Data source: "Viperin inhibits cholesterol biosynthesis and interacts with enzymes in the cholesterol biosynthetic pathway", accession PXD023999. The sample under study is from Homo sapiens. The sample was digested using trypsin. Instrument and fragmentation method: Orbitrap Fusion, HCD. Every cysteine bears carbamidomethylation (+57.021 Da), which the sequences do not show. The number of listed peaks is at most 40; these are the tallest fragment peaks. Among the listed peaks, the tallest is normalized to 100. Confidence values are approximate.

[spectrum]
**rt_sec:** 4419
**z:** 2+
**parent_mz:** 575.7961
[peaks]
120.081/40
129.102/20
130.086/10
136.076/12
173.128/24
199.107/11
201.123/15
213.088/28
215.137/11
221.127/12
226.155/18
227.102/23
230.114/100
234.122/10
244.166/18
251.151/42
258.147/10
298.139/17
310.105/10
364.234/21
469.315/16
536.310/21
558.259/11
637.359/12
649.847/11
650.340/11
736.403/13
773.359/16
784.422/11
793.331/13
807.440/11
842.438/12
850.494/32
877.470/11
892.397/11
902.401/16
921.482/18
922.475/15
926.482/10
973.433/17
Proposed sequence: LHLSGIDANPN (secure, 99%)
Formula: C49H79N15O17 | Monoisotopic mass: 1149.5778 Da | Precursor error: -0.2 ppm | Explained intensity: 33% | Bond coverage: 5 of 10 | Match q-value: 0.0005 | Protein: Fatty acid synthase (FASN, P49327) | Taxon: Homo sapiens | Peptide ends: one end was not made by the enzyme
Assigned peaks: 230.114 y2 +PN; 251.151 b2 +LH; 364.234 b3 +L; 736.403 b7; 807.440 b8 +A; 921.482 b9 +N; 213.088 y2-NH3; 258.147 int(LSG)